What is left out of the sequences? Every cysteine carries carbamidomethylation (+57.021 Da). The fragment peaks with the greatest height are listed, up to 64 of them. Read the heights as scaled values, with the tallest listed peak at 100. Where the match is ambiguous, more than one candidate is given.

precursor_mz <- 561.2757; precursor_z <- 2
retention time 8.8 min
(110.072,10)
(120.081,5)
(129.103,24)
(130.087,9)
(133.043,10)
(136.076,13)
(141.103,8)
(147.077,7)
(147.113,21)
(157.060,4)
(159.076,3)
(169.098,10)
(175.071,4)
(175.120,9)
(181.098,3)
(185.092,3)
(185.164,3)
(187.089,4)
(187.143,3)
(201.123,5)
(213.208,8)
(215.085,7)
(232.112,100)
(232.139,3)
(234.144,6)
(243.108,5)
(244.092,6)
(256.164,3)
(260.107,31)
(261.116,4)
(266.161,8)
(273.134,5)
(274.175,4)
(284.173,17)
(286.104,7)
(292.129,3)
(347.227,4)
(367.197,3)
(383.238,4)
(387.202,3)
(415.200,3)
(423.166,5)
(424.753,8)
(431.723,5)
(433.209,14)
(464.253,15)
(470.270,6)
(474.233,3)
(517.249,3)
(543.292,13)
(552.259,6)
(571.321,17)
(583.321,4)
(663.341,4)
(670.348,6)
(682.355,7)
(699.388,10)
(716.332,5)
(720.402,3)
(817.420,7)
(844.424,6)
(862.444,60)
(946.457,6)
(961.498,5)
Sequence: CVYQTSVHK (very strong)
Calculated monoisotopic mass: 1120.5335 Da | Precursor mass error: +3.0 ppm | Explained intensity: 62% | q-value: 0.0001 | Measured neutral mass: 1120.537 Da
Peak identities: 110.072 -> immonium H; 129.103 -> y1-H2O; 130.087 -> y1-NH3; 133.043 -> a1; 136.076 -> immonium Y; 147.113 -> y1; 232.112 -> a2; 260.107 -> b2; 266.161 -> y2-H2O; 284.173 -> y2; 292.129 -> int(YQ); 383.238 -> y3; 423.166 -> b3; 431.723 -> y7++; 470.270 -> y4; 552.259 -> precursor-H2O++; 571.321 -> y5; 682.355 -> y6-NH3; 699.388 -> y6; 844.424 -> y7-H2O; 862.444 -> y7; 961.498 -> y8

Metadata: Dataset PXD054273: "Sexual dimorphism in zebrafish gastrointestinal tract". Species: Danio rerio. Experimental condition: material: gastrointestinal tract. Enzyme used for proteolysis: trypsin. These are HCD spectra acquired on Q Exactive HF.